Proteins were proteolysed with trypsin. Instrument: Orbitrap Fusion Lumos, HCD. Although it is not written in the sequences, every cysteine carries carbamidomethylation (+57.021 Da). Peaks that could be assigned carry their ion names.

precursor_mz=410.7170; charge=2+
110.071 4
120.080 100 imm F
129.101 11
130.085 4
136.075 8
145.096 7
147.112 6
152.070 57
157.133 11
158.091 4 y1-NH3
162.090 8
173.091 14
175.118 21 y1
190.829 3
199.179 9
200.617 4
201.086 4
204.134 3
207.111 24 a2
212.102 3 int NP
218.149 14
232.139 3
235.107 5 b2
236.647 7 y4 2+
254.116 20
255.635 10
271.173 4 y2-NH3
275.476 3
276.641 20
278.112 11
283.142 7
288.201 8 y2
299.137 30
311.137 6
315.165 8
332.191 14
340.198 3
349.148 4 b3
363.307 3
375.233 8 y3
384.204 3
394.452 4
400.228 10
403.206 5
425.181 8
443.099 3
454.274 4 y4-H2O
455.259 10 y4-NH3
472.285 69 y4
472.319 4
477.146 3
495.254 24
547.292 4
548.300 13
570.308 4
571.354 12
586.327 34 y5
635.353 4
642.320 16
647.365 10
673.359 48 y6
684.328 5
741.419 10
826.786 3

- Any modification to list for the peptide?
  None to report.

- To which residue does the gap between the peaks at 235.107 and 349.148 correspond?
  The peaks are 114.041 apart, matching asparagine (N) with residue mass 114.043.

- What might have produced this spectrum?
  FSNPSLR (prob. 0.99)

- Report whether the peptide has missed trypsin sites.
  Zero.

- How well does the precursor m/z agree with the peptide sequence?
  Theory gives m/z 410.7192; the error is then -5.4 ppm.

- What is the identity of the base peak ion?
  The peak at m/z 120.080 belongs to imm F, i.e. the immonium ion of phenylalanine.

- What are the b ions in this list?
  b2 and b3.